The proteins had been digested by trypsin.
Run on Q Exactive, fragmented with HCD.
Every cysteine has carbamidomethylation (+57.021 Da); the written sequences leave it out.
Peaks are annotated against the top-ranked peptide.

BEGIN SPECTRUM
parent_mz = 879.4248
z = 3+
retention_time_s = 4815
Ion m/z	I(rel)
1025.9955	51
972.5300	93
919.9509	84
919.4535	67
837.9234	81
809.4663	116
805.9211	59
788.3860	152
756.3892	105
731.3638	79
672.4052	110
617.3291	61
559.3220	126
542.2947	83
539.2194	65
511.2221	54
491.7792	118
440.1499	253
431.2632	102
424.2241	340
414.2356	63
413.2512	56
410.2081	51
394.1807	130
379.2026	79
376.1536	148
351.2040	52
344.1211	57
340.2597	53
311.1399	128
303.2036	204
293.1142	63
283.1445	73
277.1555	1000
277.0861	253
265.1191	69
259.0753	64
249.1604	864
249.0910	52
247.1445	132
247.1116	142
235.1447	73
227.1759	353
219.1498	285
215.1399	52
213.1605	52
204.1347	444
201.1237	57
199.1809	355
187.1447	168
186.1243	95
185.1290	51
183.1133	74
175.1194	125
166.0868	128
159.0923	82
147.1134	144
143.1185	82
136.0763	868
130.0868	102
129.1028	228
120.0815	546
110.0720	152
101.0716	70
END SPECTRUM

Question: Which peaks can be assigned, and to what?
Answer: 147.1134: y1 +K, 204.1347: y2 +G, 303.2036: y3 +V, 431.2632: y4 +Q, 559.3220: y5 +Q, 672.4052: y6 +I, 809.4663: y7 +H, 972.5300: y8 +Y, 731.3638: y13(2+), 788.3860: y14(2+) +N, 837.9234: y15(2+) +V, 919.4535: y16(2+) +Y, 277.1555: b2 +LY, 424.2241: b3 +F, 129.1028: y1-H2O, 130.0868: y1-NH3, 186.1243: y2-H2O, 413.2512: y4-H2O, 414.2356: y4-NH3, 542.2947: y5-NH3, 756.3892: y14-CH4SO(2+), 805.9211: y15-CH4SO(2+), 249.1604: a2, 219.1498: internal-FV-CO, 247.1116: internal-VM[+15.9949], 247.1445: internal-FV, 249.0910: internal-M[+15.9949]E-CO, 259.0753: internal-M[+15.9949]E-H2O, 265.1191: internal-EY-CO, 277.0861: internal-M[+15.9949]E, 283.1445: internal-YF-CO, 293.1142: internal-EY, 311.1399: internal-YF, 344.1211: internal-NGGD, 376.1536: internal-VM[+15.9949]E, 394.1807: internal-FVM[+15.9949], 410.2081: internal-YFV, 440.1499: internal-M[+15.9949]EY, 539.2194: internal-VM[+15.9949]EY, 101.0716: imm Q, 110.0720: imm H, 120.0815: imm F, 136.0763: imm Y, 919.9509: y16(2+) M+1

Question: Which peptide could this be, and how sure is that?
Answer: LYFVM[+15.9949]EYVNGGDLM[+15.9949]YHIQQVGK [confident, 99%]

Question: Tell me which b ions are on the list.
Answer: b2 and b3.